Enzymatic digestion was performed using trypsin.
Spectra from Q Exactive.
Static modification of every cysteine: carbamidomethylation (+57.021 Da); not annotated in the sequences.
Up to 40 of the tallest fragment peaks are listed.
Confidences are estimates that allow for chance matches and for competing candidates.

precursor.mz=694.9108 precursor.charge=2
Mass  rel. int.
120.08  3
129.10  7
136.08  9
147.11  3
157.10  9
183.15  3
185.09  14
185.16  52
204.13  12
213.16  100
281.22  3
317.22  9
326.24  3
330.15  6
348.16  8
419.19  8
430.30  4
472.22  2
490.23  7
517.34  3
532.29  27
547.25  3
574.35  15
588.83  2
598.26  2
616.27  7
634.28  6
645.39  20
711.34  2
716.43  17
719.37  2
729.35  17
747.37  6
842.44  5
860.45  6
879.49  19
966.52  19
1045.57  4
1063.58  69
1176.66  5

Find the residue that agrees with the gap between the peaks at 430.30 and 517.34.
The gap comes to 87.04. The residue that fits is serine (S), residue mass 87.03.

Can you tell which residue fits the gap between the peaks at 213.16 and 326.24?
The peaks are 113.08 apart, matching leucine or isoleucine (L/I) with residue mass 113.08.

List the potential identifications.
  VLIPSYAAGSIIGK: 99%

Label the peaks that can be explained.
y1-H2O = 129.10, immonium Y = 136.08, y1 = 147.11, int(PS-CO) = 157.10, int(PS) = 185.09, a2 = 185.16, y2 = 204.13, b2 = 213.16, y3 = 317.22, b3 = 326.24, int(PSY-H2O) = 330.15, int(PSY) = 348.16, int(PSYA) = 419.19, y4 = 430.30, int(PSYAA) = 490.23, y5 = 517.34, y11 2+ = 532.29, int(PSYAAG) = 547.25, y6 = 574.35, y12 2+ = 588.83, y7 = 645.39, y8 = 716.43, y9 = 879.49, y10 = 966.52, y11-H2O = 1045.57, y11 = 1063.58, y12 = 1176.66

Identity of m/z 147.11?
m/z 147.11: y1, the last residue (K), charge 1+.

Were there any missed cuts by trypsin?
No.